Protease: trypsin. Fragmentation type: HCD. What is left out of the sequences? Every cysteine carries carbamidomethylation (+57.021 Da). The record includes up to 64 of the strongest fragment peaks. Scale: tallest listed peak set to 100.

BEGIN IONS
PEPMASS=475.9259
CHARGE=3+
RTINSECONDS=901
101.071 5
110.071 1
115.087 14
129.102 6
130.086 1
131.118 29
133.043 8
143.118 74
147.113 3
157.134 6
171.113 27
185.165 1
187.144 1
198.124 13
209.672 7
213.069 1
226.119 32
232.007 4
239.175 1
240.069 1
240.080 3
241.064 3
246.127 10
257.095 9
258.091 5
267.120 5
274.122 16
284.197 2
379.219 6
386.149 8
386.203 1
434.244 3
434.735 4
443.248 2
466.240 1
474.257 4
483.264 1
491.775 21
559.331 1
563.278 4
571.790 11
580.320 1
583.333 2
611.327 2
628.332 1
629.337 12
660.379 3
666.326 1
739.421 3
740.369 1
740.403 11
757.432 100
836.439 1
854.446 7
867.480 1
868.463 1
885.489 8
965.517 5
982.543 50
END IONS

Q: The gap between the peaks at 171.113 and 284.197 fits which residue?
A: Between the peaks lies a gap of 113.084, matching leucine or isoleucine (L/I), for which the residue mass is 113.084.

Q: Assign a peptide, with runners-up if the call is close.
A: AVLCPQPTRQQK 99%

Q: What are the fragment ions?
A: [(147.113, "y1 +K"), (559.331, "y4 +RQQ"), (660.379, "y5 +T"), (757.432, "y6 +P"), (379.219, "y6++"), (885.489, "y7 +Q"), (443.248, "y7++"), (982.543, "y8 +P"), (491.775, "y8++"), (571.790, "y9++ +C"), (628.332, "y10++ +L"), (171.113, "b2 +AV"), (284.197, "b3 +L"), (129.102, "y1-H2O"), (130.086, "y1-NH3"), (386.203, "y3-NH3"), (739.421, "y6-H2O"), (740.403, "y6-NH3"), (867.480, "y7-H2O"), (868.463, "y7-NH3"), (434.244, "y7-H2O++"), (434.735, "y7-NH3++"), (965.517, "y8-NH3"), (483.264, "y8-NH3++"), (563.278, "y9-NH3++"), (143.118, "a2"), (198.124, "internal PQ-CO"), (226.119, "internal PQ"), (246.127, "internal LC-CO"), (258.091, "internal CP"), (274.122, "internal LC"), (386.149, "internal CPQ"), (580.320, "internal PQPTR"), (611.327, "internal PTRQQ"), (101.071, "Q immonium"), (133.043, "C(cam) immonium")]